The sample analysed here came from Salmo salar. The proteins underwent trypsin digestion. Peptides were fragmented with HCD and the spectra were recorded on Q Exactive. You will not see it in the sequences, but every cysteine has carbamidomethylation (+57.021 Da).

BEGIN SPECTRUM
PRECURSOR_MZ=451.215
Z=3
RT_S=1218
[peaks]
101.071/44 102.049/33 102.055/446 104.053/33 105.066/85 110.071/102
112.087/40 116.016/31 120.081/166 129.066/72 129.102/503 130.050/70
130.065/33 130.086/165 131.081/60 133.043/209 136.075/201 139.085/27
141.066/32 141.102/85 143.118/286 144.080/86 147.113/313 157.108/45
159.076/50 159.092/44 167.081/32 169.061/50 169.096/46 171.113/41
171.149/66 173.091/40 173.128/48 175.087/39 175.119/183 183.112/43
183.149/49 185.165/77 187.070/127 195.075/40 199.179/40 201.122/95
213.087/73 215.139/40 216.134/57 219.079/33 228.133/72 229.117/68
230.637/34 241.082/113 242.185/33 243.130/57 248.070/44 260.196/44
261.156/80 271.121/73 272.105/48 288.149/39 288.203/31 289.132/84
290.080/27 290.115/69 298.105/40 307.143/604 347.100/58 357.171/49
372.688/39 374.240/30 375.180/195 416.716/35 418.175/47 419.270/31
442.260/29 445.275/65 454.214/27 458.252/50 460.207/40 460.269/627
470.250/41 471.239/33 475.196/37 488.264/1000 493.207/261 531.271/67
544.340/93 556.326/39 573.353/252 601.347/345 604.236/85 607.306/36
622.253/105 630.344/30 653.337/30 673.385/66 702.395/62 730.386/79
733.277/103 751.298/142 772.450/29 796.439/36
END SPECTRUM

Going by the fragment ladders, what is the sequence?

Precursor neutral mass is 1350.623 Da (m/z 451.215, charge state 3+).

y ladder from the C-terminus, baseline water + proton = 19.018:
y1 147.113: +128.095 = K
y2 307.143: +160.030 = C(+57.02)
y(n) 493.207: +186.064 = maybe W, or A + D, or E + G; order not shown
y(n) 622.253: +129.046 = E
y(n) 751.298: +129.045 = E
The last y ion falls 600.33 short of MH+, which corresponds to a gap, not read here

From a start of one proton (1.007), the b ions read from the N-terminal end:
b2 288.149: +287.142 = maybe M + R, or T + W; order not shown
b3 375.180: +87.031 = S
b4 488.264: +113.084 = L/I
b5 601.347: +113.083 = L/I
b6 730.386: +129.039 = E

Combined: [gap 287.142]SLLEE[gap 186.064]CK. These steps give only the mass of each gap. I and L are not distinguished.

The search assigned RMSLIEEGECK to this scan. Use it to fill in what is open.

RM accounts for the 287.142 gap (calc. 287.142).
GE accounts for the 186.064 gap (calc. 186.064).
Whole peptide: calculated 1350.627 Da, measured 1350.623.

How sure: 0.99
Marked peaks: imm E (102.055) | imm M (104.053) | imm R-NH3 (112.087) | y1-H2O (129.102) | y1-NH3 (130.086) | imm C(cam) (133.043) | y1 (147.113) | b2-NH3 (271.121) | b2 (288.149) | y2-H2O (289.132) | y2-NH3 (290.115) | y2 (307.143) | GEC internal (347.100) | b3-H2O (357.171) | b3 (375.180) | y3-H2O (418.175) | a4 (460.269) | b4-H2O (470.250) | b4-NH3 (471.239) | y4-H2O (475.196) | b4 (488.264) | y4 (493.207) | a5 (573.353) | b5 (601.347) | y5-H2O (604.236) | y5 (622.253) | a6 (702.395) | b6 (730.386) | y6-H2O (733.277) | y6 (751.298)